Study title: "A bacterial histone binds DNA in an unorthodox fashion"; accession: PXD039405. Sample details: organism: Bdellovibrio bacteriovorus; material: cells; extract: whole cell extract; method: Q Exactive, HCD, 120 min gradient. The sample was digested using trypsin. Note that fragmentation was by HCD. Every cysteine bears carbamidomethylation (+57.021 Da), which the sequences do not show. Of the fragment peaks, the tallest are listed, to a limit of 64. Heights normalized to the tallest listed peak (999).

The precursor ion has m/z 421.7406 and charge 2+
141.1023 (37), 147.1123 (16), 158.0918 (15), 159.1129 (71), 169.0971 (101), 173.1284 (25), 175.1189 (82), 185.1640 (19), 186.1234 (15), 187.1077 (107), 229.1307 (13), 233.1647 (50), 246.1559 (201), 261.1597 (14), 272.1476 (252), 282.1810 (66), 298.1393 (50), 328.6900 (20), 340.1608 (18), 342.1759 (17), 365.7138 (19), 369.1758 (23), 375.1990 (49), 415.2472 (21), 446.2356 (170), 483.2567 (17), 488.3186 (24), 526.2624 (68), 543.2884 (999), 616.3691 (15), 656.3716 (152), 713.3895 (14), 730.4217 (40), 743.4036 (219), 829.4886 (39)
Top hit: VSLPAEAR [0.99]
Molecular formula: C36H63N11O12
Precursor error: +1.0 ppm
Matched intensity: 87%
Cleavages seen: 7 of 7
From protein: Uncharacterized protein (Bd0991, Q6MP73)
Position in protein: 39-46
Protein's organism: Bdellovibrio bacteriovorus
Order taken from the database: none
Ions assigned:
158.0918 → y1-NH3
159.1129 → a2
169.0971 → b2-H2O
175.1189 → y1
187.1077 → b2
229.1307 → y2-NH3
246.1559 → y2
272.1476 → y5^2
282.1810 → b3-H2O
298.1393 → int. PAE
328.6900 → y6^2
369.1758 → int. PAEA
375.1990 → y3
446.2356 → y4
526.2624 → y5-NH3
543.2884 → y5
656.3716 → y6
743.4036 → y7